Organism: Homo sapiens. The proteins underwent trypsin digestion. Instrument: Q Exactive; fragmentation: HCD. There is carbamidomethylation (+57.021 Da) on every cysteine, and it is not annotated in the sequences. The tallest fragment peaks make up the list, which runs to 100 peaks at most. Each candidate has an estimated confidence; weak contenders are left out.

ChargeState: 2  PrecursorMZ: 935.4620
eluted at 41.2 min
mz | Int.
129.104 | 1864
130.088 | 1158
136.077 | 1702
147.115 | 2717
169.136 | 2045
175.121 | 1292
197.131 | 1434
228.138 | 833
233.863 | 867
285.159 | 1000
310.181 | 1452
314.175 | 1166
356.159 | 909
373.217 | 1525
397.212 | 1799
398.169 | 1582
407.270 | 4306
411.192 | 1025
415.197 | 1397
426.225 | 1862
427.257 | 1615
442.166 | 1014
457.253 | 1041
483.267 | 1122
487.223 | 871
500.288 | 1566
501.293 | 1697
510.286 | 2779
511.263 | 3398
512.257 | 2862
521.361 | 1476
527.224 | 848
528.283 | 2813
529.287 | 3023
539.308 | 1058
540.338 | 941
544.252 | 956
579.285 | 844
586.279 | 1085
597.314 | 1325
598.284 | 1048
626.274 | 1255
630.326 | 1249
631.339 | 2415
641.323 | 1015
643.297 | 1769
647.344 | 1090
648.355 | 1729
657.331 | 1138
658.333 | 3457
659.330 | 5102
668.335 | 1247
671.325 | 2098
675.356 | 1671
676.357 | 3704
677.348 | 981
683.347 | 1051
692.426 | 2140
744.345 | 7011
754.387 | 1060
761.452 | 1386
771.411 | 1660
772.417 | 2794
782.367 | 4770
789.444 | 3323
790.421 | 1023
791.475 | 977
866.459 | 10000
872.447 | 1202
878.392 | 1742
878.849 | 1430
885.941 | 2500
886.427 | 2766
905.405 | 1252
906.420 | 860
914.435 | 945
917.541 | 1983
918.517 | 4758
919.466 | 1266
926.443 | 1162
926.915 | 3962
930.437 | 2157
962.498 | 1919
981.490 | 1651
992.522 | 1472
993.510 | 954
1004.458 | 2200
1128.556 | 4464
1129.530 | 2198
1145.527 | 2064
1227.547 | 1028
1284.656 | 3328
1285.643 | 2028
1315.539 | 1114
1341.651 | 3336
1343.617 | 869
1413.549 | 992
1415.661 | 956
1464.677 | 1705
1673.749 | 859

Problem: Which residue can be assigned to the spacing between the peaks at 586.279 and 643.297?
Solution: The spacing comes out at 57.018. That corresponds to glycine (G), residue mass 57.021.

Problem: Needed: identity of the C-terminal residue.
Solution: It is arginine (R).

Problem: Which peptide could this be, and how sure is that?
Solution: VPSGNMGVFDPTEIHNR (99%)

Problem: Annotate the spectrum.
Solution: a2 = 169.136 | y1 = 175.121 | b2 = 197.131 | int PSGN = 356.159 | y3 = 426.225 | y4 = 539.308 | b6 = 586.279 | b7-NH3 = 626.274 | b7 = 643.297 | b15-H2O(2+) = 782.367 | y7 = 866.459 | y16(2+) = 885.941 | precursor-H2O(2+) = 926.443 | y8 = 981.490 | b10 = 1004.458 | y9 = 1128.556 | y11 = 1284.656 | y12 = 1415.661 | y15 = 1673.749